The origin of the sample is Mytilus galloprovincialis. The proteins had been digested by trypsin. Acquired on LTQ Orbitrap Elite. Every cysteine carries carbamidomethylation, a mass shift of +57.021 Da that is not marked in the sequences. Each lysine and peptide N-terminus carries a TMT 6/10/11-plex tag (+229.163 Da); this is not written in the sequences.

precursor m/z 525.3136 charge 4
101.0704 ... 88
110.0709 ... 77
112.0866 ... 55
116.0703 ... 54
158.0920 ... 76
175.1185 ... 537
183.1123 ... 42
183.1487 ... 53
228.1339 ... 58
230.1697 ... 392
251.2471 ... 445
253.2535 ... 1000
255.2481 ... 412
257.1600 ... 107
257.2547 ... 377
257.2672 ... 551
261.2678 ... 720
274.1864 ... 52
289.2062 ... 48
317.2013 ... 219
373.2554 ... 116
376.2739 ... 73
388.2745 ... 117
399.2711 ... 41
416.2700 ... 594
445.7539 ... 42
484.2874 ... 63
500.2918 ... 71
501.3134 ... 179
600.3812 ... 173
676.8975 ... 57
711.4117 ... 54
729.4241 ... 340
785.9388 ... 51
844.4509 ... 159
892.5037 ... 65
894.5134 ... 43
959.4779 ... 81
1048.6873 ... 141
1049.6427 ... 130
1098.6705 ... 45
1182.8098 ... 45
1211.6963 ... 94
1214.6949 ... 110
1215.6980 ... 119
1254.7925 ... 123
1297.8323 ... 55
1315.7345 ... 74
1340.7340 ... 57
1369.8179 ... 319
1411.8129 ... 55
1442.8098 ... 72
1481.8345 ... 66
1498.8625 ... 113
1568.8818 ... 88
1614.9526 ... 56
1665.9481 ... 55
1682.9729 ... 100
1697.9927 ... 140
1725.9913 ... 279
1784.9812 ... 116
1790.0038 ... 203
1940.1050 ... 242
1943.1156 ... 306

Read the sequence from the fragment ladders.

Given a precursor m/z of 525.3136 and a charge of 4+, the neutral mass equals 2097.225 Da.

Series: y; read from: C-terminus; start: water plus a proton (19.018):
y1 175.1185: +156.1007 = R
y2 274.1864: +99.0679 = V
y3 373.2554: +99.0690 = V
y4 501.3134: +128.0580 = Q
y5 600.3812: +99.0678 = V
y6 729.4241: +129.0429 = E
y7 844.4509: +115.0268 = D
y8 959.4779: +115.0270 = D
y(n) 1682.9729: +723.4950 = a gap (residues unknown)
Delta (MH+ - last y): 415.26 = a mass that would fit W, or S + V, after taking off the terminal +229.16

b ladder, starting at 1.007 for a proton, read from the N-terminus:
b1 317.2013: +316.1940 = S with the terminal +229.16
b2 416.2700: +99.0687 = V
b(n) 1254.7925: +838.5225 = a gap (residues unknown)
b(n) 1369.8179: +115.0254 = D
b(n) 1498.8625: +129.0446 = E
b(n) 1725.9913: +227.1288 = a mass that would fit A + R, or L/I + N, or Q + V
How far from the last b ion to MH+ minus water? 354.23 = a gap (residues unknown)

So far the sequence reads SV[723.4950 Da]DDEVQVVR, with masses in place of the unread parts.

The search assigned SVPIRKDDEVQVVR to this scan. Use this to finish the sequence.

Gap 723.4950 -> PIRK[+229.1629] (723.496)
The whole peptide comes to 2097.231 Da, against 2097.225 measured.

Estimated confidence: firm, 99%
Annotation: 101.0704 -> imm Q | 112.0866 -> imm R-NH3 | 158.0920 -> y1-NH3 | 175.1185 -> y1 | 230.1697 -> tag ion | 257.1600 -> y2-NH3 | 274.1864 -> y2 | 289.2062 -> a1 | 317.2013 -> b1 | 373.2554 -> y3 | 388.2745 -> a2 | 416.2700 -> b2 | 484.2874 -> y4-NH3 | 500.2918 -> b9+++ | 501.3134 -> y4 | 600.3812 -> y5 | 676.8975 -> b8-NH3++ | 711.4117 -> y6-H2O | 729.4241 -> y6 | 844.4509 -> y7 | 959.4779 -> y8 | 1254.7925 -> b7 | 1369.8179 -> b8 | 1481.8345 -> b9-NH3 | 1498.8625 -> b9 | 1568.8818 -> y11-NH3 | 1665.9481 -> y12-NH3 | 1682.9729 -> y12 | 1697.9927 -> a11 | 1725.9913 -> b11